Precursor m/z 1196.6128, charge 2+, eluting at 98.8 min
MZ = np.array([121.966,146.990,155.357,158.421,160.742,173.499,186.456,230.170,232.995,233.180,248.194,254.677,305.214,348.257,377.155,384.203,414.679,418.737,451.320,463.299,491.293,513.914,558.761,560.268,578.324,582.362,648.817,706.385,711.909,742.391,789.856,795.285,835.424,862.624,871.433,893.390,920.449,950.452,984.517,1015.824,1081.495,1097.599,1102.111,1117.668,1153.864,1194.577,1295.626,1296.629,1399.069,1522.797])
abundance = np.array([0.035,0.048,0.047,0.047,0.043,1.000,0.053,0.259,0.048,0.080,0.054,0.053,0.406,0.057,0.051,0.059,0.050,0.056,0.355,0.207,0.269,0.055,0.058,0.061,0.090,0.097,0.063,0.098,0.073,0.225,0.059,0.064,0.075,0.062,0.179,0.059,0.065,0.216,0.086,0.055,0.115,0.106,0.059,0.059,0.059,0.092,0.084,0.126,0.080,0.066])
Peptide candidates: {"(tmtpro)-WSQEDMLTLLEC(cam)MK(tmtpro)": 0.99}
Mods: a TMTpro tag on the N-terminus, carbamidomethylation on C12 and a TMTpro tag on K14
Formula: C92[13C]14H172N20[15N]4O31S3
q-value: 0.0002
Taxon: Rattus norvegicus
Order not fixed by the main ion series: none
Annotation:
- whole tag, 305.214
- y1, 451.320
- b1, 491.293
- y3, 742.391
- b5, 950.452
- a1, 463.299
- y4, 871.433
- b8 isotope, 1296.629
- b6, 1081.495
- y6, 1097.599
- b3, 706.385
- y2, 582.362
- b7, 1194.577
- b2, 578.324
- y5, 984.517
- b8, 1295.626
- b4, 835.424

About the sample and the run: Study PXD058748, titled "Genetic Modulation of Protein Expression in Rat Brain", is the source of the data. Taxon: Rattus norvegicus. Experimental condition: material: whole brain. The digesting enzyme was trypsin. Run on Orbitrap Fusion, fragmented with HCD.